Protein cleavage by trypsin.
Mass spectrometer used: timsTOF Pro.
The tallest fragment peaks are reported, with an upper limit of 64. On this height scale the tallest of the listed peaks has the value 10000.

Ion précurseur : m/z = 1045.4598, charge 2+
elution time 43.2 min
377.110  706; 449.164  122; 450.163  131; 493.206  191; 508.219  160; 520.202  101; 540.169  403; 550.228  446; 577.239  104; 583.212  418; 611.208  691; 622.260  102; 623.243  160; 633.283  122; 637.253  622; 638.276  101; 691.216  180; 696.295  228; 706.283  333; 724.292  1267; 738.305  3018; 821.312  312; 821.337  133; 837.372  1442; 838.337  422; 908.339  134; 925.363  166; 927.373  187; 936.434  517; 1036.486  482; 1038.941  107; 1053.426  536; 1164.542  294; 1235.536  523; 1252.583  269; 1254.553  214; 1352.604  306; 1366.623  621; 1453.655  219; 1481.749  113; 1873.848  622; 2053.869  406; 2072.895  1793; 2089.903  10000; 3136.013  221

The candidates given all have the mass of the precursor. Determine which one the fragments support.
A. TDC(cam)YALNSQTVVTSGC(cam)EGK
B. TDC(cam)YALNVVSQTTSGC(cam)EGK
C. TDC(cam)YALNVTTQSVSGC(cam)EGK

Best fit: A
Series b and y, matched ions: 18 for A, 15 for B and 12 for C.

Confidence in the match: 99%
Fragment ions: 377.110 (b(3)); 493.206 (y(4)); 508.219 (internal C(cam)YAL); 540.169 (b(4)); 550.228 (y(5)); 583.212 (a(5)); 611.208 (b(5)); 637.253 (y(6)); 696.295 (a(6)); 706.283 (b(6)-H2O); 724.292 (b(6)); 738.305 (y(7)); 821.312 (b(7)-NH3); 837.372 (y(8)); 838.337 (b(7)); 908.339 (b(8)-NH3); 925.363 (b(8)); 936.434 (y(9)); 1053.426 (b(9)); 1235.536 (b(11)-H2O); 1252.583 (y(12)); 1352.604 (b(12)); 1366.623 (y(13)); 1453.655 (b(13)); 1873.848 (y(17)); 2089.903 (precursor)